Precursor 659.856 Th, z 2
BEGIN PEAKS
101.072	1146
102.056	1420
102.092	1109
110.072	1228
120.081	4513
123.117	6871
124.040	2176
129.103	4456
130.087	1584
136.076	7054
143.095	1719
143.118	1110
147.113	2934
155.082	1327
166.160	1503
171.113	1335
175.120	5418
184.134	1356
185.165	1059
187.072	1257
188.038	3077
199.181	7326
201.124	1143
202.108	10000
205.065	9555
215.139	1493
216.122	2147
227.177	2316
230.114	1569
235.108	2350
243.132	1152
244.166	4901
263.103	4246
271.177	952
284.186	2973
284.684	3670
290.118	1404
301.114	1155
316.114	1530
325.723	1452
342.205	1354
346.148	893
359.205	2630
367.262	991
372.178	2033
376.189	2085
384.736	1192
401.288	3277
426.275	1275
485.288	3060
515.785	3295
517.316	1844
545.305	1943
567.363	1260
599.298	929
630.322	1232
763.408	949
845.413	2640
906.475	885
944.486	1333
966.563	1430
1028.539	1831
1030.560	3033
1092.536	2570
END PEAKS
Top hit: IIDATM(+15.99)LGAIER
Confidence in the match: 90%
Mods: oxidation on M6
Monoisotopic mass: 1317.6962 Da
Share of listed intensity explained: 16%
Backbone bonds with an ion: 5 of 11
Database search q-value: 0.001
Protein match: Coatomer subunit gamma (CPC7, D7FHC8)
Location: 19-30
Organism: Ectocarpus siliculosus
Measured neutral mass: 1317.697 Da
Order taken from the database: T5-L7, G8-E11
Peak annotations: 175.120: y1, 545.305: y5, 906.475: y8, 1092.536: y10, 227.177: b2, 342.205: b3, 1028.539: y10-64, 199.181: a2, 102.056: imm(E)

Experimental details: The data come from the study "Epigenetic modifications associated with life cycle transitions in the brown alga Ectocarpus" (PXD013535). Organism: Ectocarpus siliculosus. Proteolytic enzyme: trypsin. Spectra from Q Exactive HF-X, fragmentation method HCD.